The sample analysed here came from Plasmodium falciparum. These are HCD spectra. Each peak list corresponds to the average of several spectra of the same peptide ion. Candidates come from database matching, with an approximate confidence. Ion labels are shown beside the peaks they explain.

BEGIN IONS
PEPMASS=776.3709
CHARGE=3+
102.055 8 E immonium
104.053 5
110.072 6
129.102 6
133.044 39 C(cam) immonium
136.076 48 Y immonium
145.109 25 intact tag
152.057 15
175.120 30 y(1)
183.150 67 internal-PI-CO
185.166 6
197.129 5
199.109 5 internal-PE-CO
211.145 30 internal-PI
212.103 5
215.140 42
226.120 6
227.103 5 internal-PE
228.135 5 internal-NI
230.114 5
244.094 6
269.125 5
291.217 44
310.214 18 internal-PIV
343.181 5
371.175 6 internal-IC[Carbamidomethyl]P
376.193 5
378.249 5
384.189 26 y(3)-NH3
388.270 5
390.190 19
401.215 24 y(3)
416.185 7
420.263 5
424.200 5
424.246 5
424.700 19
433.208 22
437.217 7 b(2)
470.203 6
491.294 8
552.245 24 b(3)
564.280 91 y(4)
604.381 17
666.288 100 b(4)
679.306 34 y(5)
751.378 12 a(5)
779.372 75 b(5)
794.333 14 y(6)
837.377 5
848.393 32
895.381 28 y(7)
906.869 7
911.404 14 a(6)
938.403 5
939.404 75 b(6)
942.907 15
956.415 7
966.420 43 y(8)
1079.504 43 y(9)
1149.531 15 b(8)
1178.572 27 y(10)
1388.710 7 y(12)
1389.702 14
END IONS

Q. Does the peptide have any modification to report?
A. Yes. To report: an iTRAQ 4-plex tag on the N-terminus and carbamidomethylation on C6.

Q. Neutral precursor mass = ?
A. 2326.091 Da [(m/z − 1.00728) × 3].

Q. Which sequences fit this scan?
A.
1. [iTRAQ4plex]-YEDNIC[Carbamidomethyl]PIVIATDDYPER, probability 0.99

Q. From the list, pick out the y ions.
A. y1, y3, y4, y5, y6, y7, y8, y9, y10 and y12.

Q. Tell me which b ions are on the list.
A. b2, b3, b4, b5, b6 and b8.

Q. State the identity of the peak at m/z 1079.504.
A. The identity of the m/z 1079.504 peak is y(9): the last 9 residues (IATDDYPER), charge 1+.